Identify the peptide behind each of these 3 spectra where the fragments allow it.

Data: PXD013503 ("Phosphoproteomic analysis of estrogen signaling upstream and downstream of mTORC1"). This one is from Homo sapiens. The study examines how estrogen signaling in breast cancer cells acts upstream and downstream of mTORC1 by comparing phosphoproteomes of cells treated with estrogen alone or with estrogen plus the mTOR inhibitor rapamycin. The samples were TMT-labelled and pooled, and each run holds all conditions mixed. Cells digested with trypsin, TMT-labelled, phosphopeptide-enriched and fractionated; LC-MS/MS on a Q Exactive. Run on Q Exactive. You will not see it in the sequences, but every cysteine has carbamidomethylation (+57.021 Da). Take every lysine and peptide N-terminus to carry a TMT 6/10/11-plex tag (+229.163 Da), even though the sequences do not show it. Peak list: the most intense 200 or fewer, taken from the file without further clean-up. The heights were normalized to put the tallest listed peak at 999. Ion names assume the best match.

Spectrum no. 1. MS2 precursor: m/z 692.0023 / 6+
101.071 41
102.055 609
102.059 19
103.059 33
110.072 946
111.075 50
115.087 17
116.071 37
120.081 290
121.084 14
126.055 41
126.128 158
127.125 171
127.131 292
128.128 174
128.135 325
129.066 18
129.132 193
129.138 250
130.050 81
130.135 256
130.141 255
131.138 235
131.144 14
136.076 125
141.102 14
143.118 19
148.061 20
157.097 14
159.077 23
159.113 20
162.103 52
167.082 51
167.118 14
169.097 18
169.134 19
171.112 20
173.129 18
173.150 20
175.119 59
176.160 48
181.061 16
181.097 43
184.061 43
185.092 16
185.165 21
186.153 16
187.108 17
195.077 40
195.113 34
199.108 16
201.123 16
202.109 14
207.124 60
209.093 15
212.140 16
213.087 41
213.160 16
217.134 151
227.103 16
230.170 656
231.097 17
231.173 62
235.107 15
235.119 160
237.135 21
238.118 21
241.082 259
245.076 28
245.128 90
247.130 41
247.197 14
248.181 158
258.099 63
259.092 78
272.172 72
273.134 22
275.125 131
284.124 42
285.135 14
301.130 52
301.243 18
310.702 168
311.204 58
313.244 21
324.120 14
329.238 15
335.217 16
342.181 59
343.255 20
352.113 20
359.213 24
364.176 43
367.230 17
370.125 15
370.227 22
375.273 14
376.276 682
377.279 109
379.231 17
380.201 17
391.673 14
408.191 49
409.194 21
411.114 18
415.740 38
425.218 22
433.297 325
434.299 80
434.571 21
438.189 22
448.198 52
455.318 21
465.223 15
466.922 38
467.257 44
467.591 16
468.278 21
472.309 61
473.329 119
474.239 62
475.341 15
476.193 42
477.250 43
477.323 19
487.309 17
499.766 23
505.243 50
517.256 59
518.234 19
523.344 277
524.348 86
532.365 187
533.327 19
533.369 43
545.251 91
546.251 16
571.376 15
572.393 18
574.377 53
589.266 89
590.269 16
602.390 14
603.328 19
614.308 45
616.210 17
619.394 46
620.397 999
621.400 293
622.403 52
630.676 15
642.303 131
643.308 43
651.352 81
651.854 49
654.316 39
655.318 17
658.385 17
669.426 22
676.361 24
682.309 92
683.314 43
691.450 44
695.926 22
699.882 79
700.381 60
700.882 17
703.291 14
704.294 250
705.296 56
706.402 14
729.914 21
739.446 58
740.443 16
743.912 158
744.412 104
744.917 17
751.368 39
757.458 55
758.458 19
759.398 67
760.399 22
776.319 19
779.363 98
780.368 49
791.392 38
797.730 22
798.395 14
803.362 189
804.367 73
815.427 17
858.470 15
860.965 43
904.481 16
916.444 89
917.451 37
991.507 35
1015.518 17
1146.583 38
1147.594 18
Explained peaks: no ion series assigned
Best hit: no peptide assigned

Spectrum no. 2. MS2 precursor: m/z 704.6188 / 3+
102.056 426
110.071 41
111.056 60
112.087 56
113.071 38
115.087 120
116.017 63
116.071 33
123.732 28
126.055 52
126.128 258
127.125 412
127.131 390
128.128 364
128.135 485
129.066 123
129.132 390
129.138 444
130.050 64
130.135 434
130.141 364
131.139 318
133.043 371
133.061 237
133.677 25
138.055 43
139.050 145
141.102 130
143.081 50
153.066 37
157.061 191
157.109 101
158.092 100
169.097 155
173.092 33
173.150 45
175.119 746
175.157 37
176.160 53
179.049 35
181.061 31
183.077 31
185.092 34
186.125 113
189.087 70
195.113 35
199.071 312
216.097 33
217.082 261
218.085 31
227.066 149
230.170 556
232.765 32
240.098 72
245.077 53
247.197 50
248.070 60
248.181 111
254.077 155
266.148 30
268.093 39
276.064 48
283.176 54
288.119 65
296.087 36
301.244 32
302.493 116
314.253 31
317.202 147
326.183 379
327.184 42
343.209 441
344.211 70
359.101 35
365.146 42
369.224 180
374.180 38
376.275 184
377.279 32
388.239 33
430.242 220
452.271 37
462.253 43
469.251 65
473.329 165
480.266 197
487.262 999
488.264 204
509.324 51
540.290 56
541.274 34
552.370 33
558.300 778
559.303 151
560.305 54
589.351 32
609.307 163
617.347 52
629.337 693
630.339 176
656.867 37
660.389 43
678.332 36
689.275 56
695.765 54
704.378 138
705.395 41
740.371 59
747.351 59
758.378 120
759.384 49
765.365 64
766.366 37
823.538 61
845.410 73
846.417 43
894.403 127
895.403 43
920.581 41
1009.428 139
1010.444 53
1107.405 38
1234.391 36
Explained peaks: [(175.119, "y(1) +R"), (343.209, "y(3) +PA"), (430.242, "y(4) +S"), (487.262, "y(5) +G"), (558.300, "y(6) +A"), (629.337, "y(7) +A"), (758.378, "y(8) +E"), (845.410, "y(9) +S"), (317.202, "b(1) +S"), (480.266, "b(2) +Y"), (609.307, "b(3) +E"), (1107.405, "b(7)"), (157.109, "y(1)-H2O"), (158.092, "y(1)-NH3"), (326.183, "y(3)-NH3"), (469.251, "y(5)-H2O"), (540.290, "y(6)-H2O"), (541.274, "y(6)-NH3"), (740.371, "y(8)-H2O"), (462.253, "b(2)-H2O"), (678.332, "b(4)-H3PO4"), (765.365, "b(5)-H3PO4"), (894.403, "b(6)-H3PO4"), (1009.428, "b(7)-H3PO4"), (452.271, "a(2)"), (115.087, "int. AA-CO"), (129.066, "int. AG"), (141.102, "int. PA-CO"), (143.081, "int. AA"), (169.097, "int. PA"), (185.092, "int. SP"), (189.087, "int. SE-CO"), (199.071, "int. SE-H2O"), (216.097, "int. AGS"), (217.082, "int. SE"), (227.066, "int. ED-H2O"), (245.077, "int. ED"), (248.070, "int. CS"), (276.064, "int. DC"), (288.119, "int. SEA"), (102.056, "imm(E)"), (112.087, "imm(R-NH3)"), (133.043, "imm(C(cam))"), (230.170, "cleaved tag"), (126.128, "reporter"), (127.125, "reporter"), (127.131, "reporter"), (128.128, "reporter"), (128.135, "reporter"), (129.132, "reporter"), (129.138, "reporter"), (130.135, "reporter"), (130.141, "reporter"), (131.139, "reporter"), (218.085, "int. SE M+1"), (327.184, "y(3)-NH3 M+1"), (344.211, "y(3) M+1"), (488.264, "y(5) M+1"), (559.303, "y(6) M+1"), (560.305, "y(6) M+2"), (630.339, "y(7) M+1"), (759.384, "y(8) M+1"), (766.366, "b(5)-H3PO4 M+1"), (846.417, "y(9) M+1"), (895.403, "b(6)-H3PO4 M+1"), (1010.444, "b(7)-H3PO4 M+1")]
Best hit: SYES[+79.9663]SEDCSEAAGSPAR
Confidence: 0.65
Also possible: SYESS[+79.9663]EDCSEAAGSPAR, 0.35
Positional isomers that this scan does not fully resolve.

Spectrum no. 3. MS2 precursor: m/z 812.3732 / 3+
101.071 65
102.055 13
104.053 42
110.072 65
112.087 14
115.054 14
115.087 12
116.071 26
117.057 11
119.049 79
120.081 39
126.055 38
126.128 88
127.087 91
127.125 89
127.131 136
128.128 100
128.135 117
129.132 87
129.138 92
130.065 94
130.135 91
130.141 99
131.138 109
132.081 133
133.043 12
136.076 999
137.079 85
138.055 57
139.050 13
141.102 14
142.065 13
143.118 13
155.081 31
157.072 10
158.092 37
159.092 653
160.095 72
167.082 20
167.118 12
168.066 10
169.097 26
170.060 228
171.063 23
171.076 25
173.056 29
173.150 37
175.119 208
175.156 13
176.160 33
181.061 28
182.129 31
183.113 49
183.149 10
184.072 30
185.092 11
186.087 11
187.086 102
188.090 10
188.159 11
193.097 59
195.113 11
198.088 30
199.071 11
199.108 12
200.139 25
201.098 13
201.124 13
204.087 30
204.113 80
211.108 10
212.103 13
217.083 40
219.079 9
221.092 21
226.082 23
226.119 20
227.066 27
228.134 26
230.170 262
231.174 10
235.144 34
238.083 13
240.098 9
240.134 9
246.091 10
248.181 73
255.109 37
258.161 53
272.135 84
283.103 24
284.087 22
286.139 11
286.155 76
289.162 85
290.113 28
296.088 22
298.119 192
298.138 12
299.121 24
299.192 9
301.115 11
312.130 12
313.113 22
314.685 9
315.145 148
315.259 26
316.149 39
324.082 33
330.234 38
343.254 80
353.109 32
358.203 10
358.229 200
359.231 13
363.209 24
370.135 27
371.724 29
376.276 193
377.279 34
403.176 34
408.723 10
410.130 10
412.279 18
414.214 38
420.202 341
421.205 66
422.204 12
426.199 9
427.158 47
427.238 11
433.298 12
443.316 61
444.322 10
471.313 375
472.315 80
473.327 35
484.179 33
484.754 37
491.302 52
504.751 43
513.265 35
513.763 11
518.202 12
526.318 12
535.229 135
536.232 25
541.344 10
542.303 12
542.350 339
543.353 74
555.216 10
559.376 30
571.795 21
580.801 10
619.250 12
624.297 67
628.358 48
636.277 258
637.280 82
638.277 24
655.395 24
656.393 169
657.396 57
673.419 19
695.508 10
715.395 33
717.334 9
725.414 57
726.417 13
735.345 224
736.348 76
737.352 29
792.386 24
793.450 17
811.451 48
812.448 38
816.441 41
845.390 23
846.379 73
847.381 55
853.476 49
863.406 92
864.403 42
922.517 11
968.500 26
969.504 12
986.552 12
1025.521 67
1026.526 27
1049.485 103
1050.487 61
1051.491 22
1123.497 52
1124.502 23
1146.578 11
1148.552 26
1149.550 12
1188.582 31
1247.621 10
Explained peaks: [(175.119, "y(1) +R"), (289.162, "y(2) +N"), (420.202, "y(3) +M"), (535.229, "y(4) +D"), (636.277, "y(5) +T"), (735.345, "y(6) +V"), (863.406, "y(7) +Q"), (1049.485, "y(8) +W"), (1148.552, "y(9) +V"), (358.229, "b(1) +Q"), (471.313, "b(2) +I"), (542.350, "b(3) +A"), (656.393, "b(4) +N"), (1123.497, "b(8)"), (158.092, "y(1)-NH3"), (272.135, "y(2)-NH3"), (403.176, "y(3)-NH3"), (518.202, "y(4)-NH3"), (619.250, "y(5)-NH3"), (717.334, "y(6)-H2O"), (845.390, "y(7)-H2O"), (846.379, "y(7)-NH3"), (725.414, "b(5)-H3PO4"), (853.476, "b(6)-H3PO4"), (968.500, "b(7)-H3PO4"), (1025.521, "b(8)-H3PO4"), (1188.582, "b(9)-H3PO4"), (330.234, "a(1)"), (443.316, "a(2)"), (173.056, "int. DG"), (183.113, "int. VT-H2O"), (186.087, "int. AN"), (193.097, "int. GY-CO"), (199.071, "int. TD-H2O"), (200.139, "int. QV-CO"), (201.124, "int. VT"), (217.083, "int. TD"), (221.092, "int. GY"), (228.134, "int. QV"), (246.091, "int. MN"), (258.161, "int. VW-CO"), (286.155, "int. VW"), (298.138, "int. VTD-H2O"), (301.115, "int. QDG"), (315.145, "int. WQ"), (316.149, "int. VTD"), (414.214, "int. VWQ"), (101.071, "imm(Q)"), (104.053, "imm(M)"), (112.087, "imm(R-NH3)"), (136.076, "imm(Y)"), (159.092, "imm(W)"), (230.170, "cleaved tag"), (126.128, "reporter"), (127.125, "reporter"), (127.131, "reporter"), (128.128, "reporter"), (128.135, "reporter"), (129.132, "reporter"), (129.138, "reporter"), (130.135, "reporter"), (130.141, "reporter"), (131.138, "reporter"), (137.079, "imm(Y) M+1"), (160.095, "imm(W) M+1"), (231.174, "cleaved tag M+1"), (359.231, "b(1) M+1"), (421.205, "y(3) M+1"), (422.204, "y(3) M+2"), (444.322, "a(2) M+1"), (472.315, "b(2) M+1"), (473.327, "b(2) M+2"), (536.232, "y(4) M+1"), (543.353, "b(3) M+1"), (637.280, "y(5) M+1"), (638.277, "y(5) M+2"), (657.396, "b(4) M+1"), (726.417, "b(5)-H3PO4 M+1"), (736.348, "y(6) M+1"), (737.352, "y(6) M+2"), (847.381, "y(7)-NH3 M+1"), (864.403, "y(7) M+1"), (969.504, "b(7)-H3PO4 M+1"), (1026.526, "b(8)-H3PO4 M+1"), (1050.487, "y(8) M+1"), (1051.491, "y(8) M+2"), (1124.502, "b(8) M+1"), (1149.550, "y(9) M+1")]
Best hit: QIANS[+79.9663]QDGYVWQVTDMNR picked at isotope +1
Confidence: 0.99
Residues the ladder does not order: S5-G8